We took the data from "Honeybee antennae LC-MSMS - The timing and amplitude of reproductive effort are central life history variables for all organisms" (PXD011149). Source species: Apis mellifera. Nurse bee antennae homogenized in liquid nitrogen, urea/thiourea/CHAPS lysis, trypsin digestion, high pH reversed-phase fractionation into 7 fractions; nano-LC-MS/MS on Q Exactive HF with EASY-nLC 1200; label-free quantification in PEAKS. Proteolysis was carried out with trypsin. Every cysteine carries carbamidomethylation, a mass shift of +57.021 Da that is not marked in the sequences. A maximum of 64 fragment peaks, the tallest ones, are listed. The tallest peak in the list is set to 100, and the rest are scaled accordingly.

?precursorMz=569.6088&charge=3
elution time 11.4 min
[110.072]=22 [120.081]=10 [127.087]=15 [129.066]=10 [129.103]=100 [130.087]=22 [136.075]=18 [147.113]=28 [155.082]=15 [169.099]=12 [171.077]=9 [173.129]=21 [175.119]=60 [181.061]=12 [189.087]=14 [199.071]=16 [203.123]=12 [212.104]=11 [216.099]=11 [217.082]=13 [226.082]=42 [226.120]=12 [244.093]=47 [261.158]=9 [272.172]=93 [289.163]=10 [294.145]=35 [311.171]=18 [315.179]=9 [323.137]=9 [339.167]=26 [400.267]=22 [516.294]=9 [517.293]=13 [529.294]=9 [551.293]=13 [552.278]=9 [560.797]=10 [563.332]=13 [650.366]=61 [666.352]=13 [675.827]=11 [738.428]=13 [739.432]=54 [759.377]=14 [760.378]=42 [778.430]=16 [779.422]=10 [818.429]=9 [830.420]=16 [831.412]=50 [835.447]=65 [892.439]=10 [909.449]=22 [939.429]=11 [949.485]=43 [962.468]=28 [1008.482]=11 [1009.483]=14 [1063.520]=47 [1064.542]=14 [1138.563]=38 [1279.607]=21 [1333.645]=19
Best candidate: ENLASENNGQSYKPR
Chance of being right: 99%
Molecular formula: C70H111N23O27
Theoretical neutral mass: 1705.8020 Da
Precursor error: +1.5 ppm
Intensity explained: 44%
Cleavages seen: 12 of 14
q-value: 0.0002
Organism: Apis mellifera
Peaks accounted for: y1 175.119, y2 272.172, y3 400.267, y4 563.332, y5 650.366, y6 778.430, y7 835.447, y8 949.485, y9 1063.520, y11 1279.607, y12++ 675.827, b2 244.093, y7-NH3 818.429, b2-H2O 226.082, b3-H2O 339.167, a2 216.099, int SE-CO 189.087, int SE-H2O 199.071, int SE 217.082, immonium Y 136.075
Apparently also in the isolation window: SSMANENLGGR [z=2] - y3 289.163, y5 516.294, y7 759.377, y8 830.420